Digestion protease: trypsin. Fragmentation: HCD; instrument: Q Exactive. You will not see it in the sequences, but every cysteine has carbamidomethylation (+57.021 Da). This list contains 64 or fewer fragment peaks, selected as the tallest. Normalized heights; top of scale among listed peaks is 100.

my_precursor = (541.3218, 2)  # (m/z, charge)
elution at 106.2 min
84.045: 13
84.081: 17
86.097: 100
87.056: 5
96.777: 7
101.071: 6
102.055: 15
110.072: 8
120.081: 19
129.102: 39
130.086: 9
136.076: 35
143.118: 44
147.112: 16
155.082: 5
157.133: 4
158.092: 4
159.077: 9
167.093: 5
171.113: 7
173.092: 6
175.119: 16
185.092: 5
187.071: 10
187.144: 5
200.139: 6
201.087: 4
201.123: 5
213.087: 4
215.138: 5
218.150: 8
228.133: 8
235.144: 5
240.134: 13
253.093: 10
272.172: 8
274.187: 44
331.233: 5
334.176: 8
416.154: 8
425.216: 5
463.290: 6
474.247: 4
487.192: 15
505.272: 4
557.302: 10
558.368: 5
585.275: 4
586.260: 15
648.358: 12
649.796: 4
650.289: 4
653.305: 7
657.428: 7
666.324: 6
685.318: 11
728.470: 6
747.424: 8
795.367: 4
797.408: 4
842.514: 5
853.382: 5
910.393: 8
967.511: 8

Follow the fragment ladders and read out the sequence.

Precursor record: m/z 541.3218 | charge 2+ | neutral mass 1080.629 Da.

y-ion series, C-terminus onward, starting at 19.018 (water plus a proton):
y1 147.112: +128.094 = K
y2 218.150: +71.038 = A
y3 331.233: +113.083 = L/I
y5 558.368: +227.135 = possibly A + R, or L/I + N, or Q + V (order not shown)
y6 657.428: +99.060 = V
y7 728.470: +71.042 = A
y8 842.514: +114.044 = N
What is left from the last y ion to MH+: 239.12 = a stretch of undetermined residues

The b ions, taken from the N-terminus, build up from a proton (1.007):
b? 240.134: +239.127 = a stretch of undetermined residues
b? 425.216: +185.082 = possibly A + N, or G + Q (order not shown)

Combined: <gap 239.127>NAV<gap 227.135>LAK. These steps give only the mass of each gap. Mass does not tell L from I, so L stands for either.

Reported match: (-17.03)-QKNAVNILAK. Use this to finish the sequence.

239.127: (-17.03)-QK, 239.127 by calculation
227.135: NI, 227.127 by calculation
The whole peptide comes to 1080.629 Da, against 1080.629 measured.

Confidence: 99%
Fragment matches: 86.10 (imm(L/I)), 129.10 (y1-H2O), 84.08 (imm(K-NH3)), 147.11 (y1), 240.13 (b2), 84.05 (a1), 130.09 (y1-NH3), 218.15 (y2), 657.43 (y6), 200.14 (y2-H2O), 101.07 (imm(Q)), 728.47 (y7), 425.22 (b4), 842.51 (y8), 201.12 (y2-NH3), 87.06 (imm(N)), 558.37 (y5), 331.23 (y3)